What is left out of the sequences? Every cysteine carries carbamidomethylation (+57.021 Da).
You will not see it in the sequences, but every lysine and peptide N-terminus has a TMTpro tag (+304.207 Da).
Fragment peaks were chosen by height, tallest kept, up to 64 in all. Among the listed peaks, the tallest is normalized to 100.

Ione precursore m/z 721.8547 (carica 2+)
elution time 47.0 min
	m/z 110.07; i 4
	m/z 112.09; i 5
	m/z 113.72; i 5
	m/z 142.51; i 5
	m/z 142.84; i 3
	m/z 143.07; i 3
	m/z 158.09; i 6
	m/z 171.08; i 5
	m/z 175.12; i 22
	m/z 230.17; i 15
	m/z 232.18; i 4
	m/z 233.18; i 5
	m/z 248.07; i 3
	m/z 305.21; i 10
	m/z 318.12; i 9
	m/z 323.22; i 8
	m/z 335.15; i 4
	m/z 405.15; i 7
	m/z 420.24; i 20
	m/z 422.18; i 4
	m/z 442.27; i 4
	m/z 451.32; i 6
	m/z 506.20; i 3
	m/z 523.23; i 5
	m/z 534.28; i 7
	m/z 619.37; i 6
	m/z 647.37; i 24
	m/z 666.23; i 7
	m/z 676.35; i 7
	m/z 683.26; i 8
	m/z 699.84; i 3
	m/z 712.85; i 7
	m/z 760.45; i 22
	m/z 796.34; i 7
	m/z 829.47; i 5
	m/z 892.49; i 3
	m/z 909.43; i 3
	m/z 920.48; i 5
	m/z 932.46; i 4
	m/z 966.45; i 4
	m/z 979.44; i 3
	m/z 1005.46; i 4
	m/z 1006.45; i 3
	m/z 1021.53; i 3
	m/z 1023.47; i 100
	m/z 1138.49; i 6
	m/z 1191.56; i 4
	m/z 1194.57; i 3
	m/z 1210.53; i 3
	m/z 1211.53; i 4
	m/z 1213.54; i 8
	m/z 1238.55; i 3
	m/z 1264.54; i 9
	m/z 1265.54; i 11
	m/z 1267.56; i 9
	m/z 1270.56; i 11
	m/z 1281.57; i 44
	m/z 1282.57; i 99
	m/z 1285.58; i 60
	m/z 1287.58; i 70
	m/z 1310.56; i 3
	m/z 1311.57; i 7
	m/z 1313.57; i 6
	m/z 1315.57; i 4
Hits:
* DGGLICTSCR, very high, 99%
Precursor mass error: -2.1 ppm
Share of listed intensity explained: 40%
Species: Homo sapiens
Peak labels: 112.09 is R-NH3 immonium; 158.09 is y1-NH3; 175.12 is y1; 305.21 is tag ion; 318.12 is y2-NH3; 335.15 is y2; 405.15 is y3-NH3; 420.24 is b1; 422.18 is y3; 506.20 is y4-NH3; 523.23 is y4; 534.28 is b3; 619.37 is a4; 647.37 is b4; 666.23 is y5-NH3; 683.26 is y5; 712.85 is precursor-H2O++; 760.45 is b5; 796.34 is y6; 892.49 is a6; 909.43 is y7; 920.48 is b6; 966.45 is y8; 1005.46 is y9-H2O; 1006.45 is y9-NH3; 1021.53 is b7; 1023.47 is y9

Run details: Sample: Homo sapiens. The proteins were cleaved with trypsin. Acquired on Orbitrap Exploris 480 with HCD.